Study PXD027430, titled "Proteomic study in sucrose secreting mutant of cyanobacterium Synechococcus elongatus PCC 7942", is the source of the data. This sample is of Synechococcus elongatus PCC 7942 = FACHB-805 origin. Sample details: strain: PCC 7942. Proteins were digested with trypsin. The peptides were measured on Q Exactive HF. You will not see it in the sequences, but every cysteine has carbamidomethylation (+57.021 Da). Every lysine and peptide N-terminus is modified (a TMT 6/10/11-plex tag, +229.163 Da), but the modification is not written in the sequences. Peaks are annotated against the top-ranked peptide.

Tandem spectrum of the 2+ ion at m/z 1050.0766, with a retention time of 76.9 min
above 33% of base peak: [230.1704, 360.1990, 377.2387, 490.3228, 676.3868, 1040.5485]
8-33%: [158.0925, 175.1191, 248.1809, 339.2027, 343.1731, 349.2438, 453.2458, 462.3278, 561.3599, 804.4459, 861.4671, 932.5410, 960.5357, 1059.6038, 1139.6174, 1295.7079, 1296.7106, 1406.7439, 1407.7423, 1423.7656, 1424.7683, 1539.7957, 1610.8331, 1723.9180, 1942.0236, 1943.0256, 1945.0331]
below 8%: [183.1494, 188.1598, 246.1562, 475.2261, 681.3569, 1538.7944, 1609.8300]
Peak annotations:
175.1191 y1
246.1562 y2
360.1990 y3
475.2261 y4
1040.5485 y9
1139.6174 y10
1295.7079 y12
1423.7656 y13
1538.7944 y14
1609.8300 y15
377.2387 b1
490.3228 b2
561.3599 b3
676.3868 b4
804.4459 b5
861.4671 b6
960.5357 b7
1059.6038 b8
158.0925 y1-17
343.1731 y3-17
1406.7439 y13-17
349.2438 a1
462.3278 a2
932.5410 a7
339.2027 internal PLQ
453.2458 internal PLQN
681.3569 internal PLQNLD
230.1704 tag ion
1296.7106 y12 isotope
1407.7423 y13-17 isotope
1424.7683 y13 isotope
1539.7957 y14 isotope
1610.8331 y15 isotope
Sequences that fit:
1. FLADQGVVPLQNLDNAR (prob. 99%)
Molecular formula: C90[13C]4H152N25[15N]O28 | Error: +0.6 ppm | Bond coverage: 12 of 16 | Protein: Secretion protein HlyD (Synpcc7942_2368, Q31KM1) | Residues whose order the peaks leave open: P9-L13